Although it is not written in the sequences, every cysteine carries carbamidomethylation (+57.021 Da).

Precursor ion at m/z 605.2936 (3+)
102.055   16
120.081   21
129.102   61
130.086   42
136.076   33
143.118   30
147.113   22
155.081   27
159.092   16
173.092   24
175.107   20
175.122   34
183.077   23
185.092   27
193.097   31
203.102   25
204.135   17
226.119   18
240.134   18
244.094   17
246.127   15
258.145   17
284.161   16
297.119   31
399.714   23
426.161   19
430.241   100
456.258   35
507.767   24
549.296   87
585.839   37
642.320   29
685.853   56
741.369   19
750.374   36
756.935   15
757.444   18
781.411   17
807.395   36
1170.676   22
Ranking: {"EANECLWIRPDAPSR": "99%"}
Calculated mass: 1812.8577 Da | Matched intensity: 51% | Backbone bonds with an ion: 8 of 14 | Source protein: Cystathionine beta-synthase (LOC100146156, A0A9R8NCK6) | Location: 37-51 | Species: Equus caballus | Measured neutral mass: 1812.859 Da | Stretches of unproven order: E1-A2, C5-L6, P10-D11, A12-R15
Peaks accounted for:
102.055   16 a1
120.081   21 n/a
129.102   61 n/a
130.086   42 n/a
136.076   33 n/a
143.118   30 n/a
147.113   22 n/a
155.081   27 n/a
159.092   16 Imm-W
173.092   24 a2
175.107   20 n/a
175.122   34 n/a
183.077   23 b2-H2O
185.092   27 PS internal
193.097   31 n/a
203.102   25 n/a
204.135   17 n/a
226.119   18 n/a
240.134   18 n/a
244.094   17 NE internal
246.127   15 n/a
258.145   17 n/a
284.161   16 n/a
297.119   31 b3-H2O
399.714   23 y7²⁺
426.161   19 b4-H2O
430.241   100 y4
456.258   35 y8²⁺
507.767   24 n/a
549.296   87 y9²⁺
585.839   37 n/a
642.320   29 y6
685.853   56 y11²⁺
741.369   19 y12-H2O²⁺
750.374   36 y12²⁺
756.935   15 n/a
757.444   18 n/a
781.411   17 n/a
807.395   36 y13²⁺
1170.676   22 n/a

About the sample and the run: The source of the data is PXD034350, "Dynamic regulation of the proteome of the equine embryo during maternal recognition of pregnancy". Species of origin: Equus caballus. Sample conditions: material: embryo (conceptus). The proteins had been digested by trypsin. Run on Q Exactive HF, fragmented with HCD.